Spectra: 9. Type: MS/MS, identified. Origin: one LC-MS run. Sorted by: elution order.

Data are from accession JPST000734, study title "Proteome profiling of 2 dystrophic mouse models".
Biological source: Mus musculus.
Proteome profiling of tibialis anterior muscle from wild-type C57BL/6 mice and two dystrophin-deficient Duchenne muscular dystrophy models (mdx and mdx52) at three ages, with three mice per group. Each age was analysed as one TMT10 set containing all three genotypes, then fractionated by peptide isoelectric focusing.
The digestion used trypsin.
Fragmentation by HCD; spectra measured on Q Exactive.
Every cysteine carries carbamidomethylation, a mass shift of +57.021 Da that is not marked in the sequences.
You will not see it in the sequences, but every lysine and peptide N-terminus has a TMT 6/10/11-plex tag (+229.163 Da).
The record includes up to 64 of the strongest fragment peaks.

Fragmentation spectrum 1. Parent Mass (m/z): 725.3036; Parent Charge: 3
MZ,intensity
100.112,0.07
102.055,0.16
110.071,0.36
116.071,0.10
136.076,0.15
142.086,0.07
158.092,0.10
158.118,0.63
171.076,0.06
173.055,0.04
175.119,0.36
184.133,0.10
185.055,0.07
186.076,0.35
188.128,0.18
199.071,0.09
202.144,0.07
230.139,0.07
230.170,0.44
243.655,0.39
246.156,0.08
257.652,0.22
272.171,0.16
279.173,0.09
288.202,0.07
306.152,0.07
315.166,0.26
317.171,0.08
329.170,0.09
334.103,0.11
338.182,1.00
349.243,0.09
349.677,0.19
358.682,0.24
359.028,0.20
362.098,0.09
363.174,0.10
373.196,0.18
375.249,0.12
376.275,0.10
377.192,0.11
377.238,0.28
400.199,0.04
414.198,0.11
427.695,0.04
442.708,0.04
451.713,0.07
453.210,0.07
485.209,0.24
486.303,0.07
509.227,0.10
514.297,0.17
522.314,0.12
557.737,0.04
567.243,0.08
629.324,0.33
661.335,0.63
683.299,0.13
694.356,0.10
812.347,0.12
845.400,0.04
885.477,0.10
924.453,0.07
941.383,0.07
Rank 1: FHDSEGDDTEETEDYR (confidence 0.99)
Monoisotopic mass: 2172.8923 Da
Bond coverage: 13 of 15
Labelled peaks:
175.119: y1
338.182: y2
453.210: y3
683.299: y5
812.347: y6
941.383: y7
377.238: b1
514.297: b2
257.652: b2 2+
629.324: b3
315.166: b3 2+
358.682: b4 2+
845.400: b5
451.713: b6 2+
509.227: b7 2+
158.092: y1-NH3
349.677: b4-H2O 2+
414.198: b5-H2O 2+
442.708: b6-H2O 2+
557.737: b8-H2O 2+
349.243: a1
486.303: a2
173.055: internal GD
102.055: imm(E)
110.071: imm(H)
136.076: imm(Y)
230.170: whole tag

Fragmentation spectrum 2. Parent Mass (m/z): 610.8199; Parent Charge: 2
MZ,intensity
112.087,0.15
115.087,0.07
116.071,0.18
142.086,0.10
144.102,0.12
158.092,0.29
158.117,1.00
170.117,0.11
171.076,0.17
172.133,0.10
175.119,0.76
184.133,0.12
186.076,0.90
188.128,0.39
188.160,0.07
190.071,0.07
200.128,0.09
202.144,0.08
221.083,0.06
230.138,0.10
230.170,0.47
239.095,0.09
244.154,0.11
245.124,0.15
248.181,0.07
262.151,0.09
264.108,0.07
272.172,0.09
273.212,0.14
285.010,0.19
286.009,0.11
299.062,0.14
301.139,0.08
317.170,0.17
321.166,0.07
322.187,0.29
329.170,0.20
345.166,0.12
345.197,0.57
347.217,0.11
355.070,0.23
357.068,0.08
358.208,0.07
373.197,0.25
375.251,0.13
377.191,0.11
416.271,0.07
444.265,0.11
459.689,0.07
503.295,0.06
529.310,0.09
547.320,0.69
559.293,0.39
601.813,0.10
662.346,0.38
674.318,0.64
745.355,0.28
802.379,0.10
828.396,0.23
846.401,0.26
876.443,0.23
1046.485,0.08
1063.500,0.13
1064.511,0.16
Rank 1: DVDDATLSR (confidence 0.99)
Monoisotopic mass: 1219.6247 Da
Bond coverage: 8 of 8
Labelled peaks:
175.119: y1
262.151: y2
547.320: y5
662.346: y6
876.443: y8
345.197: b1
444.265: b2
559.293: b3
674.318: b4
745.355: b5
846.401: b6
158.092: y1-NH3
245.124: y2-NH3
358.208: y3-NH3
529.310: y5-H2O
828.396: b6-H2O
416.271: a2
601.813: precursor-H2O 2+
112.087: imm(R-NH3)
230.170: whole tag

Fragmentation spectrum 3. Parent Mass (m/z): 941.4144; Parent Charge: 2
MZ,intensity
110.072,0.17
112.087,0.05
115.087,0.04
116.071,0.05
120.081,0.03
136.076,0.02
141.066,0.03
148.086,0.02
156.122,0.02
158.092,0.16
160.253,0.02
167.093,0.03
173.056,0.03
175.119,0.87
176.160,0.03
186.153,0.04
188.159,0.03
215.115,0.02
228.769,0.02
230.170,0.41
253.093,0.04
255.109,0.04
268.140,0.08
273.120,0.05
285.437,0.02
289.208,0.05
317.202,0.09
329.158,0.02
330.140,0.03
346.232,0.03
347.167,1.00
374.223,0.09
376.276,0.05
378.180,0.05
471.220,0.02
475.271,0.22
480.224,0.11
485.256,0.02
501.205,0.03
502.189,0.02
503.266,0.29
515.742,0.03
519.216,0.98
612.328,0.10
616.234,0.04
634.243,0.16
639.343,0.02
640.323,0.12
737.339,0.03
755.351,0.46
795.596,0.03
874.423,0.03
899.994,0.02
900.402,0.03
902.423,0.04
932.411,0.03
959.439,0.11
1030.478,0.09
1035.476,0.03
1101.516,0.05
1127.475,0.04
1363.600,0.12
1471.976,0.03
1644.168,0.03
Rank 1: SGEHDFGAAFDGDGDR (confidence 0.99)
Monoisotopic mass: 1880.8128 Da
Bond coverage: 13 of 15
Labelled peaks:
175.119: y1
347.167: y3
519.216: y5
634.243: y6
1127.475: y11
317.202: b1
374.223: b2
503.266: b3
640.323: b4
755.351: b5
902.423: b6
959.439: b7
1030.478: b8
515.742: b8 2+
1101.516: b9
1363.600: b11
158.092: y1-NH3
273.120: y2-NH3
329.158: y3-H2O
330.140: y3-NH3
501.205: y5-H2O
502.189: y5-NH3
616.234: y6-H2O
485.256: b3-H2O
737.339: b5-H2O
289.208: a1
346.232: a2
475.271: a3
612.328: a4
874.423: a6
932.411: precursor-H2O 2+
173.056: internal DG
253.093: internal HD
110.072: imm(H)
112.087: imm(R-NH3)
120.081: imm(F)
230.170: whole tag

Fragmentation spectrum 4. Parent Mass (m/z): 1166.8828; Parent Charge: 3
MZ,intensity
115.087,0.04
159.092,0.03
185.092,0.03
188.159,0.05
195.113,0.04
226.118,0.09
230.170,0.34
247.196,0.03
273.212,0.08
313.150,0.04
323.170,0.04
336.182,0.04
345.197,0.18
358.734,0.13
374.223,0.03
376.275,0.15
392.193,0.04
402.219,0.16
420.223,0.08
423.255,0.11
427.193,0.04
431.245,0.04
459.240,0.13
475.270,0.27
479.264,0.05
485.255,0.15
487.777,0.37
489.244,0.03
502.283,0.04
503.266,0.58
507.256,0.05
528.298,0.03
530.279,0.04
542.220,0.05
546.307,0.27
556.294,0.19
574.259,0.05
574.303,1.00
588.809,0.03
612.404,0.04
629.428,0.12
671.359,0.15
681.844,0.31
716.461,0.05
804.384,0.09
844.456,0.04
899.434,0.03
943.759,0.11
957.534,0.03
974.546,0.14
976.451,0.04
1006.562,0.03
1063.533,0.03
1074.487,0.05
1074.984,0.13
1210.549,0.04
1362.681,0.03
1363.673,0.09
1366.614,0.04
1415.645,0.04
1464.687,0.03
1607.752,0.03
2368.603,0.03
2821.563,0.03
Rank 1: DGTAPPPQSPSSPGSGQDEDWSDEESPRK (confidence 0.90)
Monoisotopic mass: 3497.6225 Da
Bond coverage: 13 of 28
Labelled peaks:
376.275: y1
629.428: y3
716.461: y4
358.734: y4 2+
423.255: y5 2+
974.546: y6
487.777: y6 2+
588.809: y8 2+
1362.681: y9
681.844: y9 2+
1074.487: y17 2+
345.197: b1
402.219: b2
503.266: b3
574.303: b4
671.359: b5
612.404: y3-NH3
479.264: y6-NH3 2+
485.255: b3-H2O
556.294: b4-H2O
1063.533: b9-NH3
374.223: a2
475.270: a3
546.307: a4
185.092: internal SP
195.113: internal PP
226.118: internal PQ
313.150: internal PQS
323.170: internal PPQ
420.223: internal PPPQ
427.193: internal PGSGQ
507.256: internal PPPQS
542.220: internal PGSGQD
159.092: imm(W)
230.170: whole tag

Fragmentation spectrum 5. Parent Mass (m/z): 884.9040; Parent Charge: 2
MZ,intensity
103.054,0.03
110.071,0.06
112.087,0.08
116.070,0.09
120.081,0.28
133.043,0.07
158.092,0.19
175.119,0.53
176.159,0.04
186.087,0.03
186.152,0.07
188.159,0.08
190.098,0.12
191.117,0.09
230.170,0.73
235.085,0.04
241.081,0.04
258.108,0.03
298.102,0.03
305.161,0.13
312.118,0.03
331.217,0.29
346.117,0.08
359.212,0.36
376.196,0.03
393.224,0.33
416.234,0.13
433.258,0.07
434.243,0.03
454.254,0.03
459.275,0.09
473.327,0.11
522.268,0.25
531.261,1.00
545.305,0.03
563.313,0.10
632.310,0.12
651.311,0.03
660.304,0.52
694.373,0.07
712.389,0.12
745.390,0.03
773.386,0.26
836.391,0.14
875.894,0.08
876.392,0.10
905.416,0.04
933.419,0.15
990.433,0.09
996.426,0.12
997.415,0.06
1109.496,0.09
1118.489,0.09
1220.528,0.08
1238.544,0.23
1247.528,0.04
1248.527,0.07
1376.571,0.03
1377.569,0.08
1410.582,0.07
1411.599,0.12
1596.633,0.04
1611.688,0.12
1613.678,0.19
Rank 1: EGDELCGQEEAFR (confidence 0.99)
Monoisotopic mass: 1767.7937 Da
Bond coverage: 11 of 12
Labelled peaks:
175.119: y1
393.224: y3
522.268: y4
651.311: y5
836.391: y7
996.426: y8
1109.496: y9
1238.544: y10
1410.582: y12
359.212: b1
416.234: b2
531.261: b3
660.304: b4
773.386: b5
933.419: b6
990.433: b7
1118.489: b8
1247.528: b9
1376.571: b10
158.092: y1-NH3
305.161: y2-NH3
376.196: y3-NH3
1220.528: y10-H2O
331.217: a1
632.310: a4
745.390: a5
875.894: precursor-H2O 2+
876.392: precursor-NH3 2+
186.087: internal GQ
258.108: internal QE
346.117: internal CGQ
112.087: imm(R-NH3)
120.081: imm(F)
133.043: imm(C(cam))
230.170: whole tag

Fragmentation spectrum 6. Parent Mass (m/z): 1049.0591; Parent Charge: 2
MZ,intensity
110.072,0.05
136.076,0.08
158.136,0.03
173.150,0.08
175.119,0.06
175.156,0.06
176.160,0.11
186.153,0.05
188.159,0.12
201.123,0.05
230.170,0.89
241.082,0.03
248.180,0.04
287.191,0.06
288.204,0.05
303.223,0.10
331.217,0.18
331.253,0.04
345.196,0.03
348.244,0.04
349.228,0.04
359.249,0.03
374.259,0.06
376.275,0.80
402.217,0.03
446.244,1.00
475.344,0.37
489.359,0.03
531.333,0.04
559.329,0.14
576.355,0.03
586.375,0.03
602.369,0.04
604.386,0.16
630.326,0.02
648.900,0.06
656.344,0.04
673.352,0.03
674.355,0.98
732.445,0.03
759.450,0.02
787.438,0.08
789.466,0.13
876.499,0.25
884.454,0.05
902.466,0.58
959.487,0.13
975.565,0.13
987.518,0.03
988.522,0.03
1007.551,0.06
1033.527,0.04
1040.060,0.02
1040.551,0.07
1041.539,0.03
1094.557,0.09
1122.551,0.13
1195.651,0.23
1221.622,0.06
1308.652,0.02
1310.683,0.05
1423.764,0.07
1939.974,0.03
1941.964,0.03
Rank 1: TDLDLDGYVSGQEVK (confidence 0.99)
Monoisotopic mass: 2096.1043 Da
Bond coverage: 14 of 14
Labelled peaks:
376.275: y1
475.344: y2
604.386: y3
732.445: y4
789.466: y5
876.499: y6
975.565: y7
1195.651: y9
1310.683: y10
1423.764: y11
331.217: b1
446.244: b2
559.329: b3
674.355: b4
787.438: b5
902.466: b6
959.487: b7
1122.551: b8
1221.622: b9
1308.652: b10
359.249: y1-NH3
586.375: y3-H2O
656.344: b4-H2O
884.454: b6-H2O
303.223: a1
531.333: a3
759.450: a5
1094.557: a8
1040.060: precursor-H2O 2+
1040.551: precursor-NH3 2+
136.076: imm(Y)
230.170: whole tag

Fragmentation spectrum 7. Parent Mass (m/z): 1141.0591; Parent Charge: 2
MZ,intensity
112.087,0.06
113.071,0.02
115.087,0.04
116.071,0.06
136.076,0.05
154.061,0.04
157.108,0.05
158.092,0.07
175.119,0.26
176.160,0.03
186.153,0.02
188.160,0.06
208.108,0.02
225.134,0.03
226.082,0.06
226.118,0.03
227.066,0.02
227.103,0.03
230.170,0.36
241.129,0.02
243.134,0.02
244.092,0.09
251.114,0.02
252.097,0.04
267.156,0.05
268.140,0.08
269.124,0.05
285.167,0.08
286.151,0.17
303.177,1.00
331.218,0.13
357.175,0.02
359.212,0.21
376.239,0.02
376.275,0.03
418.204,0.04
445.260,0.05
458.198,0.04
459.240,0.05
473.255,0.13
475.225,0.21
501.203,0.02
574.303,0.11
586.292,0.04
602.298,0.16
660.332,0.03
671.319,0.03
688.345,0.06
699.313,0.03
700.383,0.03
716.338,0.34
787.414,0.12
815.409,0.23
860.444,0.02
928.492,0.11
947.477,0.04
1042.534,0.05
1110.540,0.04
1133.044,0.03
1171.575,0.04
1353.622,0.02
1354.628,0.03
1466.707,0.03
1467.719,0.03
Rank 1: ENENVINEYSSILEDQR (confidence 0.99)
Monoisotopic mass: 2280.1073 Da
Bond coverage: 14 of 16
Labelled peaks:
175.119: y1
303.177: y2
418.204: y3
660.332: y5
860.444: y7
947.477: y8
1110.540: y9
1353.622: y11
1466.707: y12
359.212: b1
473.255: b2
602.298: b3
716.338: b4
815.409: b5
928.492: b6
1042.534: b7
1171.575: b8
157.108: y1-H2O
158.092: y1-NH3
285.167: y2-H2O
286.151: y2-NH3
699.313: b4-NH3
331.218: a1
445.260: a2
574.303: a3
688.345: a4
787.414: a5
226.082: internal NE-H2O
243.134: internal LE
244.092: internal NE
357.175: internal INE
112.087: imm(R-NH3)
136.076: imm(Y)
230.170: whole tag
1354.628: y11 isotope
1467.719: y12 isotope

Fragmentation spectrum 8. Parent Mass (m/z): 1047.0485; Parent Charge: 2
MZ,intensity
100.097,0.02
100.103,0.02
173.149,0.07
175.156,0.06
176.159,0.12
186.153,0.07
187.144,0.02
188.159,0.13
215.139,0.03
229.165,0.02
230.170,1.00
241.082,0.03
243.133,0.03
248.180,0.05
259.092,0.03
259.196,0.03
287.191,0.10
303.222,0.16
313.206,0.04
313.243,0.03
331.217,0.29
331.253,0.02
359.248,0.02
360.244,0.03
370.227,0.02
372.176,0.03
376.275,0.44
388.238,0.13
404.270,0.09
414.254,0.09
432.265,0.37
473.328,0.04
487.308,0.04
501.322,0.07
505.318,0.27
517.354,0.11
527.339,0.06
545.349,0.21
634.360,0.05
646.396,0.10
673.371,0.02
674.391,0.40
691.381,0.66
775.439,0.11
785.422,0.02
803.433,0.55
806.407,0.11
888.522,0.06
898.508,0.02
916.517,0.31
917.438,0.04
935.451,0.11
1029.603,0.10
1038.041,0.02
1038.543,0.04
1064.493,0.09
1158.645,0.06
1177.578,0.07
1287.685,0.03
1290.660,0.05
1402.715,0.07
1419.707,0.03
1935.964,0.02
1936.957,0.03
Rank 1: TTLEELLEEDGEEK (confidence 0.99)
Monoisotopic mass: 2092.0829 Da
Bond coverage: 13 of 13
Labelled peaks:
376.275: y1
505.318: y2
634.360: y3
691.381: y4
806.407: y5
935.451: y6
1064.493: y7
1177.578: y8
1290.660: y9
1419.707: y10
331.217: b1
432.265: b2
545.349: b3
674.391: b4
803.433: b5
916.517: b6
1029.603: b7
1158.645: b8
1287.685: b9
1402.715: b10
359.248: y1-NH3
487.308: y2-H2O
673.371: y4-H2O
917.438: y6-H2O
414.254: b2-H2O
527.339: b3-H2O
785.422: b5-H2O
898.508: b6-H2O
303.222: a1
404.270: a2
517.354: a3
646.396: a4
775.439: a5
888.522: a6
1038.041: precursor-H2O 2+
1038.543: precursor-NH3 2+
187.144: internal TL-CO
215.139: internal TL
241.082: internal EE-H2O
243.133: internal LE
259.092: internal EE
372.176: internal LEE
230.170: whole tag

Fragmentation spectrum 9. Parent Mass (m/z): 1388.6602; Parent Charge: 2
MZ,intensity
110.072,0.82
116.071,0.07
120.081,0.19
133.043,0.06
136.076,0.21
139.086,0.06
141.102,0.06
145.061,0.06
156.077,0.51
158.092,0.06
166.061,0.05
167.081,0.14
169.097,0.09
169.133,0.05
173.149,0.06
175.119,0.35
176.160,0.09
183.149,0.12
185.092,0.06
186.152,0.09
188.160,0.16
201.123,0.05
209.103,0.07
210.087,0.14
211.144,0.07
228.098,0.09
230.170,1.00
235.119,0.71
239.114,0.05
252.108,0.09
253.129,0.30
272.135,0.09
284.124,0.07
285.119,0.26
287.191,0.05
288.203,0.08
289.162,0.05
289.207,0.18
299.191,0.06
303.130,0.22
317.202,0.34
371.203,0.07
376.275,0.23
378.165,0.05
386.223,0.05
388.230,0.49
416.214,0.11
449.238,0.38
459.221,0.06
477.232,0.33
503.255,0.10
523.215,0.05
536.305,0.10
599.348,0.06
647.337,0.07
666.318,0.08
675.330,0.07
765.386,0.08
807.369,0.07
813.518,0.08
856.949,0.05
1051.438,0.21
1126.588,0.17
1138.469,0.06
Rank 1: SCPTCTDSLLNGDFTIVYDVNR (confidence 0.99)
Monoisotopic mass: 2775.3047 Da
Bond coverage: 12 of 21
Labelled peaks:
175.119: y1
289.162: y2
388.230: y3
503.255: y4
666.318: y5
765.386: y6
1126.588: y9
317.202: b1
477.232: b2
675.330: b4
1051.438: b7
1138.469: b8
158.092: y1-NH3
272.135: y2-NH3
371.203: y3-NH3
459.221: b2-H2O
289.207: a1
449.238: a2
647.337: a4
378.165: internal VYD
120.081: imm(F)
133.043: imm(C(cam))
136.076: imm(Y)
230.170: whole tag